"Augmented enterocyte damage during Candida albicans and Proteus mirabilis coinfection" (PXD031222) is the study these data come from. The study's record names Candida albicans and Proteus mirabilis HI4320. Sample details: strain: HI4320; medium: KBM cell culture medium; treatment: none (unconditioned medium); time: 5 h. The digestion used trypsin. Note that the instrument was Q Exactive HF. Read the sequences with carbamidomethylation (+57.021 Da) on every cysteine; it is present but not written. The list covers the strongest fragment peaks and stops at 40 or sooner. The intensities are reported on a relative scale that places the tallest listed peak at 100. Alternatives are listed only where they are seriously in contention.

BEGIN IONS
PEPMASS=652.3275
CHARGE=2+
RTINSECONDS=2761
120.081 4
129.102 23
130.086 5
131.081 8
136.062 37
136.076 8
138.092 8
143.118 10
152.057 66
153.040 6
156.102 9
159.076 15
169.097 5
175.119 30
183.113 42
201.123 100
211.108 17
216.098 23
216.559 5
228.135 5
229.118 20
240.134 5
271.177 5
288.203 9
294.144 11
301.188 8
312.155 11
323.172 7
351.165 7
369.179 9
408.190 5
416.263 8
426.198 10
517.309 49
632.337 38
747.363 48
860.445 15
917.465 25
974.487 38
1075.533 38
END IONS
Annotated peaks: 131.08 [internal TG-CO] | 159.08 [internal TG] | 175.12 [y1] | 201.12 [a2] | 211.11 [b2-H2O] | 216.10 [internal TGG] | 228.14 [internal GGL] | 229.12 [b2] | 271.18 [y2-NH3] | 288.20 [y2] | 312.16 [b3-H2O] | 369.18 [b4-H2O] | 416.26 [y3] | 426.20 [b5-H2O] | 517.31 [y4] | 632.34 [y5] | 747.36 [y6] | 860.45 [y7] | 917.47 [y8] | 974.49 [y9] | 1075.53 [y10]
Call: EVTGGLDDTQLR - 0.99
Modified residues: none
Molecular formula: C53H90N16O22
Precursor error: -0.9 ppm
Share of listed intensity explained: 66%
Organism: Proteus mirabilis
Precursor neutral mass: 1302.640 Da
Order not shown by the fragments: E1-V2